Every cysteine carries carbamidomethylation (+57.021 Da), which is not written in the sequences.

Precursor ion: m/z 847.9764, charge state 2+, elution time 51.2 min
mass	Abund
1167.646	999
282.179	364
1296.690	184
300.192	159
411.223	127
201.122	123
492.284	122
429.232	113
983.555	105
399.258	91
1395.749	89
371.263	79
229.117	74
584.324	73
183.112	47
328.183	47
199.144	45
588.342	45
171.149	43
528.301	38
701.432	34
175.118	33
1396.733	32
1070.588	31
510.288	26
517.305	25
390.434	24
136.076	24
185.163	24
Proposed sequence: VTVVEPSPNALATLQR (confidence 99%)
Calculated mass: 1693.9363 Da
Precursor mass error: +1.2 ppm
Matched intensity: 93%
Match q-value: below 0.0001
From protein: Methyltransferase (RAM_32170, A0A9R0P210)
Protein positions: 56-71
Species: Amycolatopsis mediterranei
Order taken from the database: V1-T2, P8-A10, T13-Q15
Peak annotations: 1167.646 is y11; 282.179 is b3-H2O; 1296.690 is y12; 300.192 is b3; 201.122 is b2; 492.284 is y9++; 429.232 is internal TVVE; 983.555 is y9; 399.258 is b4; 1395.749 is y13; 371.263 is a4; 229.117 is internal VE; 584.324 is y11++; 183.112 is b2-H2O; 328.183 is internal VVE; 199.144 is internal VV; 588.342 is y5; 171.149 is internal VV-CO; 528.301 is b5; 701.432 is y6; 175.118 is y1; 1070.588 is y10; 510.288 is b5-H2O; 517.305 is y4

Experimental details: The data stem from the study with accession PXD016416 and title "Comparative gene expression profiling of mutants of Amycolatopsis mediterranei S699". Organism: Amycolatopsis mediterranei S699. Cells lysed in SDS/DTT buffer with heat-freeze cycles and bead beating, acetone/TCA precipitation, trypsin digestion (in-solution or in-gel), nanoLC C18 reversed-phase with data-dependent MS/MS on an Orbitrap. The sample: material: cells. Enzyme used for proteolysis: trypsin. MS instrument: Q Exactive.